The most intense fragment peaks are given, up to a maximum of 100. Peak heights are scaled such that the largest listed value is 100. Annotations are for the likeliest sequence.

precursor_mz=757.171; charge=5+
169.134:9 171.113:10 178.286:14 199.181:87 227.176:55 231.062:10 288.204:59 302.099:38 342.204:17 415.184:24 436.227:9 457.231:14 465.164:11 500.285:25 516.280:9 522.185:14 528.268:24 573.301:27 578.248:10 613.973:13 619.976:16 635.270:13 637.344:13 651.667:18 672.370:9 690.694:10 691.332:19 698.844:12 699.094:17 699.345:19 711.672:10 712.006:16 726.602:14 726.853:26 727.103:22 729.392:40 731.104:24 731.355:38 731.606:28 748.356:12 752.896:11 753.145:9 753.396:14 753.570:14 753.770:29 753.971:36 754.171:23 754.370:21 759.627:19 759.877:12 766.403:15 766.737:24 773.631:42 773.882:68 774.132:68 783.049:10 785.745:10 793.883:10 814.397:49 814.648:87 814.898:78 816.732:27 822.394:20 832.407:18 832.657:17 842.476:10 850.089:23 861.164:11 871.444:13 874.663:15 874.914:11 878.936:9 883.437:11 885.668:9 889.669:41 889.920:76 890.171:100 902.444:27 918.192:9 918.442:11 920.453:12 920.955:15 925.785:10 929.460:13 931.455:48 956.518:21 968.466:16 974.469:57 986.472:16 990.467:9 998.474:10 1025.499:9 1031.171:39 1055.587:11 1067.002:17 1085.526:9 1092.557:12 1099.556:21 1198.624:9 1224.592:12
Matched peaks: 288.204: y2 +LR, 500.285: y4 +PD, 637.344: y5 +H, 871.444: y7 +AY, 436.227: y7^2+, 986.472: y8 +D, 1099.556: y9 +I, 1198.624: y10 +V, 998.474: y17^2+, 1067.002: y18^2+ +H, 711.672: y18^3+, 783.049: y20^3+ +TI, 1224.592: y21^2+ +T, 816.732: y21^3+, 883.437: y23^3+ +TV, 902.444: y24^3+ +G, 931.455: y25^3+ +S, 974.469: y26^3+ +E, 1031.171: y28^3+ +GI, 1085.526: y29^3+ +Y, 227.176: b2 +LL, 342.204: b3 +D, 457.231: b4 +D, 528.268: b5 +A, 691.332: b6 +Y, 748.356: b7 +G, 968.466: y8-18, 199.181: a2, 753.570: prec-18^5+, 753.770: prec-17^5+, 302.099: DDA internal, 415.184: LDDA internal, 465.164: DDAY internal, 712.006: y18^3+ 13C, 753.971: prec-17^5+ 13C, 754.171: prec-17^5+ 13C2, 754.370: prec-17^5+ 13C3
Plausible peptides: {"LLDDAYGIESGTVTTIHSAMHDQQVIDAYHPDLR": "very strong, 99%"}
Chemical formula: C164H253N45O56S
Monoisotopic mass: 3780.8054 Da
Intensity explained: 39%
Backbone bonds with an ion: 21 of 33
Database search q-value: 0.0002
From protein: D-erythrose-4-phosphate dehydrogenase (epd, P0A9B8)
Residues: 166-199
Taxon: Escherichia coli
Measured neutral mass: 3780.819 Da
Residues whose order the peaks leave open: T12-V13, T15-I16, S18-Q24, A28-Y29, P31-D32, L33-R34

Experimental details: Source organism: Escherichia coli. Conditions of this sample: fraction: peptide SEC fraction 6. enzyme=trypsin. Instrument = Orbitrap Fusion Lumos; fragmentation = HCD.